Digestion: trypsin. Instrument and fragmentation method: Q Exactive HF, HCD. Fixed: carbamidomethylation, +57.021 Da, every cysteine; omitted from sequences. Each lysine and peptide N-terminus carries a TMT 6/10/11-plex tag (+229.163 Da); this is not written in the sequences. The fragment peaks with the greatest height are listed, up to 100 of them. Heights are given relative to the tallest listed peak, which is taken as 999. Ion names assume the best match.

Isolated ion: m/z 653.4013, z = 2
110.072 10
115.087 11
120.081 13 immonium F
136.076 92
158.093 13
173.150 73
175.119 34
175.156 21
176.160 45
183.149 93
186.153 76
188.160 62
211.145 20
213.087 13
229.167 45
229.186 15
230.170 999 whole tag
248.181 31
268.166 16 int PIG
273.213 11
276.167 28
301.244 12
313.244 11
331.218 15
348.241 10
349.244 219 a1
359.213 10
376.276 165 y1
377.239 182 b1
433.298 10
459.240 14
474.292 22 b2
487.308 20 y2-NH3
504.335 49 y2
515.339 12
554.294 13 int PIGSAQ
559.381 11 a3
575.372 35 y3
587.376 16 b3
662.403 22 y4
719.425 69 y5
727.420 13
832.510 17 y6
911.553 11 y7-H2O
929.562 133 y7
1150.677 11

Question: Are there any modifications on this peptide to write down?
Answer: No, nothing to report.

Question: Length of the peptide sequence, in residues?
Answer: It contains 8 residues.

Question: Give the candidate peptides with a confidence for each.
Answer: FPIGSAQK
Estimated confidence: high

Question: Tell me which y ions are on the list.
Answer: y1, y2, y3, y4, y5, y6 and y7.